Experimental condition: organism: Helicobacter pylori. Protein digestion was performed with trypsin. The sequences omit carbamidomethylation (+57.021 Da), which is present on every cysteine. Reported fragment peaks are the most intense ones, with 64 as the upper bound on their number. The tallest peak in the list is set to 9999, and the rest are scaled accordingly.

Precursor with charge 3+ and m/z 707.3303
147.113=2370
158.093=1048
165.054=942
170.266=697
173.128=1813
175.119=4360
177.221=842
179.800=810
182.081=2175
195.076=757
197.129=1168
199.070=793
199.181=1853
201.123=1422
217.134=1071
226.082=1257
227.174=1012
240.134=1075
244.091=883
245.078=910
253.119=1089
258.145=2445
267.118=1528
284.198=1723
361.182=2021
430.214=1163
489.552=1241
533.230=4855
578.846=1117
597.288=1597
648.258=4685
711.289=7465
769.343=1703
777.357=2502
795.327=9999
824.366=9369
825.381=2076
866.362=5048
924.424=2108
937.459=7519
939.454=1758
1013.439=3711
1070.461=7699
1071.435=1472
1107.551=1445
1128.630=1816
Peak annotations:
158.093 → y(1)-NH3
175.119 → y(1)
199.181 → internal-IL-CO
226.082 → internal-EN-H2O
227.174 → internal-IL
244.091 → internal-EN
267.118 → y(5)++
284.198 → internal-LIG
361.182 → y(3)
533.230 → y(5)
648.258 → y(6)
711.289 → b(6)
795.327 → y(7)
824.366 → b(7)
825.381 → b(7) 13C
866.362 → y(8)
937.459 → b(8)
1013.439 → y(9)
1070.461 → y(10)
1107.551 → b(10)
Match: HMQENAILIGFAFDGDADR
Assignment confidence: highly likely
Lower-ranked matches: none
PTMs: none | Chemical formula: C92H138N26O30S | Intensity explained: 68% | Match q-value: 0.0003 | Measured neutral mass: 2118.969 Da | Residues whose order the peaks leave open: H1-A6, G15-D16, A17-D18